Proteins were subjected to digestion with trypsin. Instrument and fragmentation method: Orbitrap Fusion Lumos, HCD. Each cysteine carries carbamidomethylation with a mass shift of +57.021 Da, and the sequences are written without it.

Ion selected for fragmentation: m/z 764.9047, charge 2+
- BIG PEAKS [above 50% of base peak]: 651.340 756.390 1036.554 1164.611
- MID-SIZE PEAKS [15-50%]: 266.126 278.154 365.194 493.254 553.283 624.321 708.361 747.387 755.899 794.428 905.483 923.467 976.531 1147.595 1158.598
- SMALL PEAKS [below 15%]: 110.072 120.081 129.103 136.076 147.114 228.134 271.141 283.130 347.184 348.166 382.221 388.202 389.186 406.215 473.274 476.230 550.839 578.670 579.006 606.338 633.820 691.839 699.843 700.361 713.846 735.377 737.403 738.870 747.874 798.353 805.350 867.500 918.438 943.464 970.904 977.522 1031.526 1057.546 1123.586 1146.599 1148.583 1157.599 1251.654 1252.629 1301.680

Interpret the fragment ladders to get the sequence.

Neutral mass 1527.795 Da (precursor m/z 764.9047, 2+).

y series, C-terminal residue first, counted from water plus a proton (19.018):
y1 147.114: +128.096 = K
y2 278.154: +131.040 = M
y3 406.215: +128.061 = Q
y4 553.283: +147.068 = F
y5 624.321: +71.038 = A
y6 737.403: +113.082 = L/I
y7 794.428: +57.025 = G
y8 923.467: +129.039 = E
y9 1036.554: +113.087 = L/I
y10 1164.611: +128.057 = Q
y11 1301.680: +137.069 = H
MH+ exceeds the last y ion by 227.12, corresponding to a mass that would fit A + R, or L/I + N, or Q + V

b series | from N-terminus | start H+ (1.007):
b2 228.134: +227.127 = a mass that would fit A + R, or L/I + N, or Q + V
b3 365.194: +137.060 = H
b4 493.254: +128.060 = Q
b5 606.338: +113.084 = L/I
b6 735.377: +129.039 = E
b8 905.483: +170.106 = a mass that would fit A + V, or G + L/I
b9 976.531: +71.048 = A
b10 1123.586: +147.055 = F
b11 1251.654: +128.068 = Q
What is left from the last b ion to MH+ less water: 259.14 = a mass that would fit K + M

Together the steps give {227.127}HQLEGLAFQMK, with each open stretch written as its mass. Each L may be isoleucine.

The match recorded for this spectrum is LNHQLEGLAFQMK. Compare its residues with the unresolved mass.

LN accounts for the 227.127 gap (calc. 227.127).
Total: 1527.787 Da calculated, 1527.795 Da from the precursor.

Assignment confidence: 0.99
Peaks accounted for:
* 110.072 = immonium H
* 120.081 = immonium F
* 129.103 = y1-18
* 147.114 = y1
* 228.134 = b2
* 266.126 = internal HQ
* 278.154 = y2
* 347.184 = b3-18
* 348.166 = b3-17
* 365.194 = b3
* 388.202 = y3-18
* 389.186 = y3-17
* 406.215 = y3
* 476.230 = b4-17
* 493.254 = b4
* 553.283 = y4
* 606.338 = b5
* 624.321 = y5
* 651.340 = y11^2
* 699.843 = y12-17^2
* 708.361 = y12^2
* 735.377 = b6
* 737.403 = y6
* 755.899 = parent-18^2
* 756.390 = parent-17^2
* 794.428 = y7
* 905.483 = b8
* 923.467 = y8
* 976.531 = b9
* 1036.554 = y9
* 1123.586 = b10
* 1146.599 = y10-18
* 1147.595 = y10-17
* 1164.611 = y10
* 1251.654 = b11
* 1301.680 = y11